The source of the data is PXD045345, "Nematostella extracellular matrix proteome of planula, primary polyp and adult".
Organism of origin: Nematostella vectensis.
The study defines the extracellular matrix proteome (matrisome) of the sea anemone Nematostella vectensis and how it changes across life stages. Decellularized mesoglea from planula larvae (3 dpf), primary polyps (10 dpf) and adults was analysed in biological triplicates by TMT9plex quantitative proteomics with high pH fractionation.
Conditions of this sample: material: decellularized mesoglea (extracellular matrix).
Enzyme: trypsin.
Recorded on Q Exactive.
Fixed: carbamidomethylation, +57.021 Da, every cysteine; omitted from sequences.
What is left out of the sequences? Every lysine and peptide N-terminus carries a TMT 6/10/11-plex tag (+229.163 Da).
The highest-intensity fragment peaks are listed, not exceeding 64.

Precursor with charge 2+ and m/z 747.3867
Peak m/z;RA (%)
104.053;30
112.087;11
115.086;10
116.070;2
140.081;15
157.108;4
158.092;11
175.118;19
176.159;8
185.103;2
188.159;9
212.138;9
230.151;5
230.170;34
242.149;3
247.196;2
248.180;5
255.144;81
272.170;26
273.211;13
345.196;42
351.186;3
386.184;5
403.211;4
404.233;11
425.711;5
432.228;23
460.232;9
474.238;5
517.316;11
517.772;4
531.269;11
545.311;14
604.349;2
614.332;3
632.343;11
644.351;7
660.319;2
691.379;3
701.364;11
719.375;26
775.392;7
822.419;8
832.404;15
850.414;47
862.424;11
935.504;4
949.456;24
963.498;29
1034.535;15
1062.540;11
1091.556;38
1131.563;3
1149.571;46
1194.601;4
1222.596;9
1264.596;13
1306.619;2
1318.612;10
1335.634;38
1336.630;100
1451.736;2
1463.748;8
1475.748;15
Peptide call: DSLSSMIAGMPR
Reliability: 99%
Alternatives: -
Elemental formula: C59[13C]4H109N16[15N]O20S2
Intensity explained: 70%
Cleavages seen: 11 of 11
Protein: VWFA domain-containing protein (NEMVEDRAFT_v1g207953, A7S7E3)
Location: 552-563
Observed mass: 1492.759 Da
Stretches of unproven order: none
Identified fragments: 104.053: imm M, 112.087: imm R-NH3, 157.108: y1-H2O, 158.092: y1-NH3, 175.118: y1, 230.170: cleaved tag, 242.149: int(IAG), 255.144: y2-NH3, 272.170: y2, 345.196: b1, 386.184: y3-NH3, 403.211: y3, 404.233: a2, 432.228: b2, 460.232: y4, 517.316: a3, 531.269: y5, 545.311: b3, 604.349: a4, 614.332: b4-H2O, 632.343: b4, 644.351: y6, 691.379: a5, 701.364: b5-H2O, 719.375: b5, 775.392: y7, 822.419: a6, 832.404: b6-H2O, 850.414: b6, 862.424: y8, 935.504: a7, 949.456: y9, 963.498: b7, 1034.535: b8, 1062.540: y10, 1091.556: b9, 1131.563: y11-H2O, 1149.571: y11, 1194.601: a10, 1222.596: b10